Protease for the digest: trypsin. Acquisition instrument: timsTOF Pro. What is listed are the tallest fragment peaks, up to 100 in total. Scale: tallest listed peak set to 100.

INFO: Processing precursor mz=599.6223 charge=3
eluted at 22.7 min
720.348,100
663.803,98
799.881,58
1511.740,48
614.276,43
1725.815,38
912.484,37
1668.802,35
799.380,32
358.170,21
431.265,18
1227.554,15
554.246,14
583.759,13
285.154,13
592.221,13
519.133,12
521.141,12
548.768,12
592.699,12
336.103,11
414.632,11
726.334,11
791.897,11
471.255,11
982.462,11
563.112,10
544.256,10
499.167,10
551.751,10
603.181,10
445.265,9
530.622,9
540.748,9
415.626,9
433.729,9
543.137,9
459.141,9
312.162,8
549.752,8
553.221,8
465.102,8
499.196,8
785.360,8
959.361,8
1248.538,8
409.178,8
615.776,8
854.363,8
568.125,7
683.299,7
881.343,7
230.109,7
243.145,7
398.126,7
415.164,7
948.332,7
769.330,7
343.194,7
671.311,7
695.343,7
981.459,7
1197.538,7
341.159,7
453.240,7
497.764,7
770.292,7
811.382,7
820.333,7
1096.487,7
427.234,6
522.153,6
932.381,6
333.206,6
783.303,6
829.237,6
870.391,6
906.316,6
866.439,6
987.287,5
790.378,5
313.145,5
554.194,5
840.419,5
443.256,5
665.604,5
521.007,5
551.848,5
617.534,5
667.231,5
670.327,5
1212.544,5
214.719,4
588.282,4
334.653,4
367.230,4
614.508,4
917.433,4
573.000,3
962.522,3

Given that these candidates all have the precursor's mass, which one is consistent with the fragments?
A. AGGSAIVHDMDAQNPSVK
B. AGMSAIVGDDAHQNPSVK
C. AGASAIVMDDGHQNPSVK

Option: C; peptide: AGASAIVMDDGHQNPSVK. The matched b and y ions number 2 for A, 2 for B and 13 for C.

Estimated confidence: almost certain
Peak assignments: {"866.439": "y8", "433.729": "y8++", "981.459": "y9", "1096.487": "y10", "1227.554": "y11", "614.276": "y11++", "663.803": "y12++", "720.348": "y13++", "799.380": "y15++", "1668.802": "y16", "1725.815": "y17", "358.170": "b5", "471.255": "b6", "790.378": "y15-H2O++", "453.240": "b6-H2O", "554.246": "b12-H2O++", "343.194": "internal ASAI", "799.881": "y15++ iso1"}